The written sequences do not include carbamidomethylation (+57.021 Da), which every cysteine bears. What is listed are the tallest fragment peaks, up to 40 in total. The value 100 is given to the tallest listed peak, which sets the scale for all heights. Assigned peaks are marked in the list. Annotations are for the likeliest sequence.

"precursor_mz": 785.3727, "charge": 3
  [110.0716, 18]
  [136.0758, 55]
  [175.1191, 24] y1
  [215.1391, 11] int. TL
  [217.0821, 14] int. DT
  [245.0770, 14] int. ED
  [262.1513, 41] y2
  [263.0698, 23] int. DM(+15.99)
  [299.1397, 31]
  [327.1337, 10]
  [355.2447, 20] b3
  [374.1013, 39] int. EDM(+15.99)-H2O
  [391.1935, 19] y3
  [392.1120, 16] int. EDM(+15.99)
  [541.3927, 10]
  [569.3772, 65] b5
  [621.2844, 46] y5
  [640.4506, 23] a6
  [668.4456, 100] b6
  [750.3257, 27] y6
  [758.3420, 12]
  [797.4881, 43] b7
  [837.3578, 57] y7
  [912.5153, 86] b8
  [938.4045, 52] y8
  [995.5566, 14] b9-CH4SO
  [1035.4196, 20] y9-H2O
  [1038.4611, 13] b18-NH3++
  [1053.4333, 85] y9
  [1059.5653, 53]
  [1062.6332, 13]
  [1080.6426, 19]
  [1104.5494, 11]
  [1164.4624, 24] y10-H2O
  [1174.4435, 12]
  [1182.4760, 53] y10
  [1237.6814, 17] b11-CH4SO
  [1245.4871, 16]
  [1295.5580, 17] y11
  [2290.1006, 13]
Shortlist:
1) RVVTLVEDM(+15.99)LEDTSETEESR, 0.99
PTMs: oxidation on M9
Mass error: +0.3 ppm
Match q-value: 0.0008
Observed mass: 2353.096 Da

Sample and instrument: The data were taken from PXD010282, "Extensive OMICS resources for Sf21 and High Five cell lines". Organisms in this study: Spodoptera frugiperda and Trichoplusia ni. For digestion, trypsin was used. Peaks come from MaxQuant's processed lists, in which most multiply charged fragments are given as 1+.